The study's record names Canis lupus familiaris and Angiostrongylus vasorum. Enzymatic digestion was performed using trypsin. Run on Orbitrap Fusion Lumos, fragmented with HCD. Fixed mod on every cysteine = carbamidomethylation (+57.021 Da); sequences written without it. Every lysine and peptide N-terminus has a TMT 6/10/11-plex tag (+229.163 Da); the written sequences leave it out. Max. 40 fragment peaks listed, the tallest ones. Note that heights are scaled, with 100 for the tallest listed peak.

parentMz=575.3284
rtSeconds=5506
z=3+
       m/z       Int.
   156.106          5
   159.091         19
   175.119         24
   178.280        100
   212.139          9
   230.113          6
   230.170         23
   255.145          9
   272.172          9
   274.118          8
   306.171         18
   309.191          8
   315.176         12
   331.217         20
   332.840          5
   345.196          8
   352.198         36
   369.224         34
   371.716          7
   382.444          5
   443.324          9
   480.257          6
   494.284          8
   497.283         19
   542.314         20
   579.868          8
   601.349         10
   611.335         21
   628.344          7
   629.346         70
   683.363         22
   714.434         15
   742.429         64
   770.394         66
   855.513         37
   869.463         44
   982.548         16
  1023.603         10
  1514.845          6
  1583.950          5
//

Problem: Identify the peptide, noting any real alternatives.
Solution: TPNSLLVSWQPPR [0.99]

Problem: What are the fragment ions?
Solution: 629.346 is b4, 770.394 is y6, 742.429 is b5, 869.463 is y7, 855.513 is b6, 352.198 is y3-NH3, 369.224 is y3, 175.119 is y1, 230.170 is cleaved tag, 683.363 is y5, 611.335 is b4-H2O, 542.314 is b3, 331.217 is b1, 159.091 is imm. W, 497.283 is y4, 982.548 is y8, 714.434 is a5, 601.349 is a4, 1023.603 is b8-H2O, 255.145 is y2-NH3, 272.172 is y2, 274.118 is int. SW, 480.257 is y4-NH3

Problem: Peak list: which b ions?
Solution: b1, b3, b4, b5 and b6.

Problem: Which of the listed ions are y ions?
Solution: y1, y2, y3, y4, y5, y6, y7 and y8.